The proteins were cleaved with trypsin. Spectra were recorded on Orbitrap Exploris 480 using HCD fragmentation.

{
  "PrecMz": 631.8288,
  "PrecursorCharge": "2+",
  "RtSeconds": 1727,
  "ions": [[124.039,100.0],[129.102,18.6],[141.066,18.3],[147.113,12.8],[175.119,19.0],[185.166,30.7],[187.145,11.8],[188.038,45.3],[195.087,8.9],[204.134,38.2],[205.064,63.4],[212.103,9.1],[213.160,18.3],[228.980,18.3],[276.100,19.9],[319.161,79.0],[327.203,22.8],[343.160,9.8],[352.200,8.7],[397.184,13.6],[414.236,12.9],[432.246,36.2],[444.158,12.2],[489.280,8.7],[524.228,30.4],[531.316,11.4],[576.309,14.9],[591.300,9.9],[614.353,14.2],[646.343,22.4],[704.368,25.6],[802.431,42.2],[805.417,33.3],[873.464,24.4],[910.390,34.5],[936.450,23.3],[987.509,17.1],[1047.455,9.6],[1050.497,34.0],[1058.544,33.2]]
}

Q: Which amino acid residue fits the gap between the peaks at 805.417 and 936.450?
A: Taking the difference yields 131.033, in agreement with methionine (M), residue mass 131.040.

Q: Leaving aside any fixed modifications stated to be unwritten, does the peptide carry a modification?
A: Modifications to report: none.

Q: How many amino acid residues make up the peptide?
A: 12 amino acid residues.

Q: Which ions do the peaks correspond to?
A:
y1: 175.119
y5: 489.280
y6: 576.309
y7: 704.368
y8: 805.417
y9: 936.450
y10: 1050.497
b2: 213.160
b3: 327.203
a2: 185.166

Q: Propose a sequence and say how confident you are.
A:
  VLNMTQSGSVAR | 99%

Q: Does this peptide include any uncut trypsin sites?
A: None were missed.